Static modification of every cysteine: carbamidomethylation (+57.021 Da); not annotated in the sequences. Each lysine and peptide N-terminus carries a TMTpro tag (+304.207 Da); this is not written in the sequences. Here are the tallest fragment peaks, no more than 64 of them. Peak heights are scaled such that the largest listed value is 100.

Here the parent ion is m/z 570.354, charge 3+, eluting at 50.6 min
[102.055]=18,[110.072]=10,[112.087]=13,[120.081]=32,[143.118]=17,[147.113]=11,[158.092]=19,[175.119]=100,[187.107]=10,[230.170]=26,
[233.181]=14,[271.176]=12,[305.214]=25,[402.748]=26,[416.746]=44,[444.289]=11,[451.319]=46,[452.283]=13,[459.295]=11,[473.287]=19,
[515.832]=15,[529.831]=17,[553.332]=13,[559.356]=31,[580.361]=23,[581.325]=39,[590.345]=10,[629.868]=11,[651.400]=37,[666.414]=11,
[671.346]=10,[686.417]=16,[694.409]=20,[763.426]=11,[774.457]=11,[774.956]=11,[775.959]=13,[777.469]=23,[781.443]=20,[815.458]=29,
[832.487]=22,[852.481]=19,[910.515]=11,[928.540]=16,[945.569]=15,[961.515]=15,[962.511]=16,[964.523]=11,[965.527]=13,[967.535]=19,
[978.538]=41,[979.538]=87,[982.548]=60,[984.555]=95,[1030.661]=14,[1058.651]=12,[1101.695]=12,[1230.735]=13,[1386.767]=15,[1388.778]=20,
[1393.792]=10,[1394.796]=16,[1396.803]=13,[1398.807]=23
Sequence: RIEELLAEK
Conf.: 99%
PTMs: only the fixed ones
Chemical formula: C64[13C]14H135N15[15N]4O22
Share of listed intensity explained: 27%
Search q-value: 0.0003
From protein: NEDD8-activating enzyme E1 catalytic subunit (UBA3, Q8TBC4)
Position in protein: 13-21
Protein's organism: Homo sapiens
Measured neutral mass: 1708.040 Da
Order not shown by the fragments: R1-E4
Labelled peaks:
102.055 → imm(E)
112.087 → imm(R-NH3)
305.214 → cleaved tag
416.746 → b4++
451.319 → y1
473.287 → b5++
529.831 → b6++
580.361 → y2
629.868 → b8++
651.400 → y3
686.417 → b3-NH3
815.458 → b4-NH3
832.487 → b4
928.540 → b5-NH3
945.569 → b5
1030.661 → a6
1058.651 → b6
1230.735 → y8-H2O
Probably mixed in: FEISAIR/2 at m/z 570.34, with y1 175.119, y5 559.356, b2 581.325, b3 694.409, b4 781.443, b5 852.481

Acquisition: Derived from Homo sapiens. Recorded for this sample: strain: PC3; fraction: 12. The digestion used trypsin. Run on Q Exactive, fragmented with HCD.